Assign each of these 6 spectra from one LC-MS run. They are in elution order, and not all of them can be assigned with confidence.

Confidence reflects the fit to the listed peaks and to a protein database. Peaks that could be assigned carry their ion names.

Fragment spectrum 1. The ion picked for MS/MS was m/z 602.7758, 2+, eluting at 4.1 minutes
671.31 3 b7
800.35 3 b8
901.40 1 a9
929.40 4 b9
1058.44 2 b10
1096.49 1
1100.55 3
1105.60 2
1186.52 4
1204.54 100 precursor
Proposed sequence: RPSSGGEEEEK
Confidence in the match: 90%

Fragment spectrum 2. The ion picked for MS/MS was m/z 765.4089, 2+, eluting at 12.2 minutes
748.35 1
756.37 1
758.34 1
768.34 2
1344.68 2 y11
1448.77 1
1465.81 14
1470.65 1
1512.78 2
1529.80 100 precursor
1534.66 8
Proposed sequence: KGPVQLIQQSEM(ox)R
Confidence in the match: 60%

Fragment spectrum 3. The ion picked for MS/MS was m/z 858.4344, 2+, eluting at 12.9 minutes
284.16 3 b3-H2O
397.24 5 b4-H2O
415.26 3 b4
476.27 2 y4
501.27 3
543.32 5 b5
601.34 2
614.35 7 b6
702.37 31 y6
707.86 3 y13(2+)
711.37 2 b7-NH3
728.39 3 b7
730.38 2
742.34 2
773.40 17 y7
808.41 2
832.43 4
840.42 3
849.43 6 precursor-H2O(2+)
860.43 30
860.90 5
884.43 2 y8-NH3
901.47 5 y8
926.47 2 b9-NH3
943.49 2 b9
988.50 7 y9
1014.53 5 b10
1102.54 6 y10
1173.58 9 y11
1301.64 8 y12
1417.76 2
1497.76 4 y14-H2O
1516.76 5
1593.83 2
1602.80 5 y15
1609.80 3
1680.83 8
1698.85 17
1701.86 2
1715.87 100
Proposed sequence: ISTLQANSQAPEESIK
Confidence in the match: 90%

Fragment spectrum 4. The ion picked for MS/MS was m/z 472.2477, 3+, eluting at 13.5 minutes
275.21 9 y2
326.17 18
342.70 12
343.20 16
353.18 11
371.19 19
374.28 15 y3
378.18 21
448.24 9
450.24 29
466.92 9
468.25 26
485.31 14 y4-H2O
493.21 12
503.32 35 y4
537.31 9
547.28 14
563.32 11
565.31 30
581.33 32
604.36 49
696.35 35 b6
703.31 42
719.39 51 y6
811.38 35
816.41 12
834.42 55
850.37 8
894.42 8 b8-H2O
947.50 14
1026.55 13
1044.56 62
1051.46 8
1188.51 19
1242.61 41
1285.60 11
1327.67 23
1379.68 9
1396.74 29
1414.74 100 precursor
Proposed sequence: FSFSRAESEVKK
Confidence in the match: 85%

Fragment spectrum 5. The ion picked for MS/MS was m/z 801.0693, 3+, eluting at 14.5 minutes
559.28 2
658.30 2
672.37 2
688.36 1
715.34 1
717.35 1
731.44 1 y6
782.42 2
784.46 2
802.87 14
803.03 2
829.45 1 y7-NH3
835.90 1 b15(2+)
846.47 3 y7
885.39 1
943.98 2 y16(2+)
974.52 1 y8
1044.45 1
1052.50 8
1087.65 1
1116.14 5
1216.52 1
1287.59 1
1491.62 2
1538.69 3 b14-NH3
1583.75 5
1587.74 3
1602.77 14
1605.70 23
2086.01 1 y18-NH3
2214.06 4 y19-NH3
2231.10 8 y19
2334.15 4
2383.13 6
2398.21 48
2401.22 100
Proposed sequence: AVQSEDDARQDVIQDVEISRK
Confidence in the match: 90%

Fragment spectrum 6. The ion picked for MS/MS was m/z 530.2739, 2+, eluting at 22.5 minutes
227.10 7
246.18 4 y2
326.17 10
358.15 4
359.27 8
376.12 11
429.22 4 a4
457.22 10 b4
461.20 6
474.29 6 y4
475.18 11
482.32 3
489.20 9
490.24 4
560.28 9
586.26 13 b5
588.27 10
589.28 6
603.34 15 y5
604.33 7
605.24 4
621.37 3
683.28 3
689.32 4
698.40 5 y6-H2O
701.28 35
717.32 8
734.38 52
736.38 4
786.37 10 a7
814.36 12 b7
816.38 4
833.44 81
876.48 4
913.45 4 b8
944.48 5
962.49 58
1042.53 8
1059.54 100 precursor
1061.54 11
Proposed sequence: DMPLEEVVK
Confidence in the match: 90%

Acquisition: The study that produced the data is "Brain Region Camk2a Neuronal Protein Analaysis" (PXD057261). The sample was sourced from Mus musculus. Brain tissue sonicated in urea/SDS lysis buffer, lipid and nucleic acid removal, pre-clearing, enrichment of azide-labelled proteins on DBCO agarose beads, digestion, desalting; nanoElute C18 25 cm, 32 min gradient, timsTOF Pro DDA-PASEF. Sample conditions: extract: BONCAT-labelled protein enrichment (DBCO beads). The digestion used trypsin. The mass spectrometer was timsTOF Pro.